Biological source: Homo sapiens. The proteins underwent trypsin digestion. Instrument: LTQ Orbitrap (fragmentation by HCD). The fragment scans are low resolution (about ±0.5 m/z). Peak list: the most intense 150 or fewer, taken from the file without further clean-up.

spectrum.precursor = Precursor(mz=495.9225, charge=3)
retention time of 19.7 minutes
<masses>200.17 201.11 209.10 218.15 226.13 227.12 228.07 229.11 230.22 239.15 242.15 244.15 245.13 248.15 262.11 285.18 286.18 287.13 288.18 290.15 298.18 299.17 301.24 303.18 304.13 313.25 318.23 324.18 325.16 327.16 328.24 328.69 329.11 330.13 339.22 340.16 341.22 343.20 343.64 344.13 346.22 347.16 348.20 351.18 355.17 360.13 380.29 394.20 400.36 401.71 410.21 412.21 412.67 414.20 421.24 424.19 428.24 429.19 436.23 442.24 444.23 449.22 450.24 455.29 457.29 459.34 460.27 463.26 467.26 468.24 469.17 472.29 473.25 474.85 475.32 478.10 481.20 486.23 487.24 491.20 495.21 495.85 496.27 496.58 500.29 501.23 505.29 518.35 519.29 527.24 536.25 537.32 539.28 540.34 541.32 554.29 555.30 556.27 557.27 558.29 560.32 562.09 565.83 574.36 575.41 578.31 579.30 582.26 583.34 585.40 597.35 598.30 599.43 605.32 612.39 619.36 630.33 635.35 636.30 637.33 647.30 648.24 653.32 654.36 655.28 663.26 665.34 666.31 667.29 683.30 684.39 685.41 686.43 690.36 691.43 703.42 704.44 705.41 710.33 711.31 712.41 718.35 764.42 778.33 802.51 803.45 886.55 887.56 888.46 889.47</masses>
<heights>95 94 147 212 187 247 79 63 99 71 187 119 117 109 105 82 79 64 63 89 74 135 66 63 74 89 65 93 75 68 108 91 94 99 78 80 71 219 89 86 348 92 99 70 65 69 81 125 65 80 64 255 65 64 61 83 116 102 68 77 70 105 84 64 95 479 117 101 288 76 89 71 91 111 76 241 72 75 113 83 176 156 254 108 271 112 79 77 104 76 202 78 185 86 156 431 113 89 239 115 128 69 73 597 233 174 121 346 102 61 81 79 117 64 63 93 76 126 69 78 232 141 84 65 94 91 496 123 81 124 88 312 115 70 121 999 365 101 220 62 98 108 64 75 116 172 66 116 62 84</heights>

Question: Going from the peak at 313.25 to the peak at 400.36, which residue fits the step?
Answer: With a residue mass of 87.03, serine (S) matches the gap of 87.11.

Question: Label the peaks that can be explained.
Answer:
y2	262.11
a2	285.18
b2	313.25
b3	400.36
y8^2+	428.24
y4 or b4	487.24
y10^2+ or b10^2+	500.29
y5 or b5	574.36
y13^2+	665.34
b7	718.35

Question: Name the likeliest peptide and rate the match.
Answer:
  RRSSSGSPPSPQSR | confident

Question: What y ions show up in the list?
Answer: y2, y8 and y13.

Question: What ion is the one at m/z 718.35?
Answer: m/z 718.35 is labelled b7, which refers to the first 7 residues (RRSSSGS), charge 1+.

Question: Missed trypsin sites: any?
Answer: 2 missed, following R1 and R2.

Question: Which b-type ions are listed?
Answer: b2, b3 and b7.